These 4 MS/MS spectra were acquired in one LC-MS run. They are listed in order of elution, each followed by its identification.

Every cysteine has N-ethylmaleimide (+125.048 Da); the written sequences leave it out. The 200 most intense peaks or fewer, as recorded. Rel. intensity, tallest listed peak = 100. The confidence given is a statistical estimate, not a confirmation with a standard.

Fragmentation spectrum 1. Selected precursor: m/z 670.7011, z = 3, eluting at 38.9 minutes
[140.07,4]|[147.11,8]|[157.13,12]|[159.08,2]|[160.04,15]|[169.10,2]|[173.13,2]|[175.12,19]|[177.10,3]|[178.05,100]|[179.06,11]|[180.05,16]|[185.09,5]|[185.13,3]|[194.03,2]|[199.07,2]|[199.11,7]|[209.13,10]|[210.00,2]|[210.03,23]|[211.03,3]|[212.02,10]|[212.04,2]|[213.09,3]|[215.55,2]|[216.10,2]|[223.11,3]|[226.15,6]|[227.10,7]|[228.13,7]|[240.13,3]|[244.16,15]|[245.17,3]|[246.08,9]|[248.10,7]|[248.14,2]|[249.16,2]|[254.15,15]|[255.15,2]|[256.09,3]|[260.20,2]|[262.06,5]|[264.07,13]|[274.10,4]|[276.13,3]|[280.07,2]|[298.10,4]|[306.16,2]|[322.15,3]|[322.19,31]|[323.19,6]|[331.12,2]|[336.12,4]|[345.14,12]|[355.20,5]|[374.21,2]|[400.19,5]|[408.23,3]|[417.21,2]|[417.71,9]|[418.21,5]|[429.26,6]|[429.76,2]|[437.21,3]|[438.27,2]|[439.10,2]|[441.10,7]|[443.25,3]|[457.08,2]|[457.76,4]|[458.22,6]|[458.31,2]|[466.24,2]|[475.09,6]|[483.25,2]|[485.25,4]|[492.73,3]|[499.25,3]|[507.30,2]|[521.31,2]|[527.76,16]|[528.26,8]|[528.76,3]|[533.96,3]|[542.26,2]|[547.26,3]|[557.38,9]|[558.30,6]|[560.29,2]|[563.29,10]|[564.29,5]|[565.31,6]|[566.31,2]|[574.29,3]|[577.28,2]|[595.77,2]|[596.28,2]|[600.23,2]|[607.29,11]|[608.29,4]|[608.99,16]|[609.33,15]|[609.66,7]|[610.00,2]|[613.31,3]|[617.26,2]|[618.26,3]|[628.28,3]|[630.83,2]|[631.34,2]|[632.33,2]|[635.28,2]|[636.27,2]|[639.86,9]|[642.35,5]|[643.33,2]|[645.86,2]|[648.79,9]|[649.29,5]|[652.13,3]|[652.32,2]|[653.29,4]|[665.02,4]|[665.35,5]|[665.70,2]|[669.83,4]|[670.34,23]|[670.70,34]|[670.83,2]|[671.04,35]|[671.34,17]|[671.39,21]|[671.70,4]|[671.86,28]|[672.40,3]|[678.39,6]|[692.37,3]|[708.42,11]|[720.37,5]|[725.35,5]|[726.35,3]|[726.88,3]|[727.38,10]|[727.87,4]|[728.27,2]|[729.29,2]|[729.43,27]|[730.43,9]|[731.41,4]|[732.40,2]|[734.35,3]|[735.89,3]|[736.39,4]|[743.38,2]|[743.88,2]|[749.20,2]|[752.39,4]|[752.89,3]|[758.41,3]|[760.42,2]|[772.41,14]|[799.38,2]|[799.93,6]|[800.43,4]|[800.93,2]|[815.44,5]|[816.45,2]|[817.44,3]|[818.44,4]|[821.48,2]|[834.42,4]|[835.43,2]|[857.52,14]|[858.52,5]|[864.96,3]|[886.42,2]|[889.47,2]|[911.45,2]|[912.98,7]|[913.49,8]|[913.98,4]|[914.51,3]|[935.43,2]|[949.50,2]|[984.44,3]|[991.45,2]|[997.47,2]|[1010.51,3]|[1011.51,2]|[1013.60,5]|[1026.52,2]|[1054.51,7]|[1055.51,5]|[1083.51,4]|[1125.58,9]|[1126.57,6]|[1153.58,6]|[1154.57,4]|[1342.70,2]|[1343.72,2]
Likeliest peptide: ALPEKQGELEVHIKDFR picked at isotope +1 (near certain)
Fragment assignments:
- a2, 157.13
- y1, 175.12
- b2, 185.13
- y2, 322.19
- y2+i, 323.19
- y6^2, 408.23
- y3, 437.21
- y7^2, 457.76
- b5-18, 521.31
- y4, 565.31
- y4+i, 566.31
- y15^3, 608.99
- y15^3+i, 609.33
- y15^3+2i, 609.66
- y15^3+3i, 610.00
- y5, 678.39
- y12-18^2, 726.88
- y12-17^2, 727.38
- y12-17^2+i, 727.87
- y12^2, 735.89
- y12^2+i, 736.39
- y13^2, 799.93
- y13^2+i, 800.43
- y13^2+2i, 800.93
- y6, 815.44
- y6+i, 816.45
- b8-18, 835.43
- y15^2, 912.98
- y7, 914.51
- b9-17, 949.50
- y11, 1342.70

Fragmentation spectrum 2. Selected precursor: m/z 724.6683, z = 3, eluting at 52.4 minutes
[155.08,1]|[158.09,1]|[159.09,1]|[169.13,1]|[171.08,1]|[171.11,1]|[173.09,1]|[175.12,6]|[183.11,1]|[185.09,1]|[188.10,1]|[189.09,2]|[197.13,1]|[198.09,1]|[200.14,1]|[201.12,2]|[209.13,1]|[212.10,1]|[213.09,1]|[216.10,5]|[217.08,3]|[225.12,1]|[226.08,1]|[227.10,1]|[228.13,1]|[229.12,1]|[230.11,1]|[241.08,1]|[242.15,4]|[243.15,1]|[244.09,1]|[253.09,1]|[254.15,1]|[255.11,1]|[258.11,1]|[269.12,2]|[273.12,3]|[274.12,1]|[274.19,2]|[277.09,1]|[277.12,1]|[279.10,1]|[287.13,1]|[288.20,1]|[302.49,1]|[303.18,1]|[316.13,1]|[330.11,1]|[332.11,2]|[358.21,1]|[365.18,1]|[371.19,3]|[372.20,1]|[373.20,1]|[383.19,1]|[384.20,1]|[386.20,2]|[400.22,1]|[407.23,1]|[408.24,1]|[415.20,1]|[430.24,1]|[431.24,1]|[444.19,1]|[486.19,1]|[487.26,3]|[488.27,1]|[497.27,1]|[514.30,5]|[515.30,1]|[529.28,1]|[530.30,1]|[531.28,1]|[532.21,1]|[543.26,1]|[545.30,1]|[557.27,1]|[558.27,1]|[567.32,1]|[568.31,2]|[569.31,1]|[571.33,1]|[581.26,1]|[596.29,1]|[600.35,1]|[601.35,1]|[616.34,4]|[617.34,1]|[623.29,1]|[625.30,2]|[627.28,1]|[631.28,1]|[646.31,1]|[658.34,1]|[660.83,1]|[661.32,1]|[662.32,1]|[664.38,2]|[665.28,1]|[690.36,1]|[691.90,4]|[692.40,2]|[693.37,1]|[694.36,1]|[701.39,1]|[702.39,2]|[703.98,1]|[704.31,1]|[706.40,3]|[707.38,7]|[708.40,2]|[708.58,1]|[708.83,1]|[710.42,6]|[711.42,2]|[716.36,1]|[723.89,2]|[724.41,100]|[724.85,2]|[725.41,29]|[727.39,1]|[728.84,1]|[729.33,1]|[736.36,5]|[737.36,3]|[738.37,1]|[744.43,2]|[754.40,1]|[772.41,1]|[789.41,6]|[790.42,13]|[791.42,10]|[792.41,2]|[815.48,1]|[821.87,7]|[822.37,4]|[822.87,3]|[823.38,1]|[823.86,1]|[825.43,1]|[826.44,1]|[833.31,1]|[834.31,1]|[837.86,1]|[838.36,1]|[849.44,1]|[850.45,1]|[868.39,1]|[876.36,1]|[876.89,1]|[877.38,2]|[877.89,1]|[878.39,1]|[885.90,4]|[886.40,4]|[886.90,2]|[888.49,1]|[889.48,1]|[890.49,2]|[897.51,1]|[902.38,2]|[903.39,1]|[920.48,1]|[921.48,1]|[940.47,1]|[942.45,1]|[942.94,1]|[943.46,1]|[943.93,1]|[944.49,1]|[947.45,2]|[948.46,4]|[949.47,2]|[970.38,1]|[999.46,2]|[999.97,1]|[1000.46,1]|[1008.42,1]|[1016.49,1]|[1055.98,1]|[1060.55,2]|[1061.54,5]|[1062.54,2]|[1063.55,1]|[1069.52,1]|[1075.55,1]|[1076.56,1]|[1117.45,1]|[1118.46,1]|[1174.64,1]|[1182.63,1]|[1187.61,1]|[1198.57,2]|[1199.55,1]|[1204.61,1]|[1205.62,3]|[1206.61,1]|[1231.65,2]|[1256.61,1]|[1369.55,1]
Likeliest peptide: ATNLQGEAQCECRLEVR picked at isotope +2 (very likely)
Fragment assignments:
- b2-18, 155.08
- y1-17, 158.09
- b2, 173.09
- y1, 175.12
- b3-18, 269.12
- y2, 274.19
- b3, 287.13
- b4-17, 383.19
- y3-17, 386.20
- b4, 400.22
- y10^2, 728.84
- y12^2, 821.87
- y12^2+i, 822.37
- y12^2+2i, 822.87
- y13-18^2, 876.89
- y13-17^2, 877.38
- y13^2, 885.90
- y13^2+i, 886.40
- y13^2+2i, 886.90
- y14^2, 942.45
- y14^2+i, 942.94
- y15^2, 999.46
- y15^2+i, 999.97
- y15^2+2i, 1000.46

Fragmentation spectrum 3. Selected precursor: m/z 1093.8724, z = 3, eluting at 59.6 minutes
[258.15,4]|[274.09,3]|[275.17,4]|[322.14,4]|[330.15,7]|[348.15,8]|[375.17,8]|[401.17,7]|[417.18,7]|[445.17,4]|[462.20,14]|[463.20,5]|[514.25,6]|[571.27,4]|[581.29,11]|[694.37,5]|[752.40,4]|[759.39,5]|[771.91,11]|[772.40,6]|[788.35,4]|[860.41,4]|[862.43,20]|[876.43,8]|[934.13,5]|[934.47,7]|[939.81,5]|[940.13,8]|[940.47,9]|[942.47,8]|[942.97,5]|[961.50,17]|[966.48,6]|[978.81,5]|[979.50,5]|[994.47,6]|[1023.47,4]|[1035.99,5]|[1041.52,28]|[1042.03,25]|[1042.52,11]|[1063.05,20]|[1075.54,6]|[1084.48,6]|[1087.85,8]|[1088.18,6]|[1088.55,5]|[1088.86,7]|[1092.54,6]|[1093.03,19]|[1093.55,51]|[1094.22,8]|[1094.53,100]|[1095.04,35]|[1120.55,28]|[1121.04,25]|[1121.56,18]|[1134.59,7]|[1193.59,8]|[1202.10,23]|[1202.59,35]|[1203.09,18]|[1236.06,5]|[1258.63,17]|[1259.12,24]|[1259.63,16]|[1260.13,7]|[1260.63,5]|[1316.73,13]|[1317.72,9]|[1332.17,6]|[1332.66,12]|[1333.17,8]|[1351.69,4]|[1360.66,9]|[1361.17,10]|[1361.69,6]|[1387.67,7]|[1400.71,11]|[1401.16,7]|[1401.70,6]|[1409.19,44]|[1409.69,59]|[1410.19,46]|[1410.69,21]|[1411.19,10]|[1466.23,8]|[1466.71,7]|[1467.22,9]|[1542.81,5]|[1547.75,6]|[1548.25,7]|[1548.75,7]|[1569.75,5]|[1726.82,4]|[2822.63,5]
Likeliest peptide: SPYNPGFLYGTPTPEDRGHQVIEVTAYNR picked at isotope +1 (very likely)
Fragment assignments:
- internal YGT, 322.14
- b3-18, 330.15
- b3, 348.15
- internal PYN, 375.17
- b4-17, 445.17
- b4, 462.20
- b4+i, 463.20
- y13^2, 771.91
- b8, 876.43
- y16^2, 942.47
- y16^2+i, 942.97
- y18^2, 1041.52
- prec-17^3, 1087.85
- prec-17^3+i, 1088.18
- y20^2, 1120.55
- y21-17^2, 1193.59
- y21^2, 1202.10
- y22^2, 1258.63
- y22^2+i, 1259.12
- y22^2+2i, 1259.63
- y22^2+3i, 1260.13
- y23^2, 1332.17
- y24^2, 1360.66
- y24^2+i, 1361.17
- y25^2, 1409.19
- y25^2+i, 1409.69
- y25^2+2i, 1410.19
- y25^2+3i, 1410.69
- y26^2, 1466.23
- y13, 1542.81
- y27^2, 1547.75
- y27^2+i, 1548.25
- y27^2+2i, 1548.75

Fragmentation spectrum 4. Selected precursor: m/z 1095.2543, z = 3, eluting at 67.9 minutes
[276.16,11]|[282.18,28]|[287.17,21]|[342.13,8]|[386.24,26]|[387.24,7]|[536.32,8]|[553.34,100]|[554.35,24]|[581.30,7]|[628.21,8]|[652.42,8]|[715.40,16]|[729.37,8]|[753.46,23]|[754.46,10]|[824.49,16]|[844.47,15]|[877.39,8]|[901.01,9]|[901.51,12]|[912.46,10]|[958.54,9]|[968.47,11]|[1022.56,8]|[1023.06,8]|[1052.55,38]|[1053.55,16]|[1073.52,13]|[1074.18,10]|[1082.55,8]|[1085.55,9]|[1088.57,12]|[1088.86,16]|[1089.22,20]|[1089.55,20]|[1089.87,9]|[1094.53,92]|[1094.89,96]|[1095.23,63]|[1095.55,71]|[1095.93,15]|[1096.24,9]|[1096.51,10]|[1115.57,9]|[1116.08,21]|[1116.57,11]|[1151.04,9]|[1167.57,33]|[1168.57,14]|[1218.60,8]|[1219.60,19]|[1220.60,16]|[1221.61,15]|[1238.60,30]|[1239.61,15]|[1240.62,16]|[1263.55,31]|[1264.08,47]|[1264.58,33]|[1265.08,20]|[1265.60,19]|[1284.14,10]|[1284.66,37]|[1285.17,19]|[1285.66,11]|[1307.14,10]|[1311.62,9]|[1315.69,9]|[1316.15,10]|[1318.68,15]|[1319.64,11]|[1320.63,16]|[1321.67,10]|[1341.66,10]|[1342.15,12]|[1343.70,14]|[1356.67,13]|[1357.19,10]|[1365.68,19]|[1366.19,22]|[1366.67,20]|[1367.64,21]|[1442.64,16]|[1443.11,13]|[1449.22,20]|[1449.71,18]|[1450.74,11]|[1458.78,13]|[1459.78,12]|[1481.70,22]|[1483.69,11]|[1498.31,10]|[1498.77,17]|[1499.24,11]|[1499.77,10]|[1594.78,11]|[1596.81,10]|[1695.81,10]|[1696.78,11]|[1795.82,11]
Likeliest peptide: TGKVTLDYRPVIDKTLNEADCATVPPAIR picked at isotope +2 (very likely)
Fragment assignments:
- internal PAI, 282.18
- b3, 287.17
- b4, 386.24
- b4+i, 387.24
- y5-17, 536.32
- y5, 553.34
- y5+i, 554.35
- y6, 652.42
- b7, 715.40
- y7, 753.46
- y7+i, 754.46
- y8, 824.49
- b15^2, 844.47
- b16^2, 901.01
- b16^2+i, 901.51
- y16^2, 912.46
- b18^2, 1022.56
- b18^2+i, 1023.06
- y9, 1052.55
- prec-18^3, 1088.57
- b20^2, 1115.57
- y20-17^2, 1116.08
- y10, 1167.57
- y10+i, 1168.57
- y11, 1238.60
- y11+i, 1239.61
- y11+2i, 1240.62
- y22^2, 1284.14
- b23-17^2, 1307.14
- y23^2, 1341.66
- y23^2+i, 1342.15
- b24-17^2, 1356.67
- y12, 1367.64
- b13, 1458.78
- b13+i, 1459.78
- y13, 1481.70
- y26^2, 1498.31
- y14, 1594.78
- y15, 1695.81

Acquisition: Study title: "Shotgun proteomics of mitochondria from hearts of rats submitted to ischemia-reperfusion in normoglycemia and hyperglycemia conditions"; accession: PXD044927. Source species: Rattus norvegicus. Sample conditions: material: cardiac mitochondria; treatment: ex vivo ischemia-reperfusion; medium: hyperglycemic Krebs-Henseleit buffer. Digest: trypsin. Instrument of acquisition: Q Exactive HF.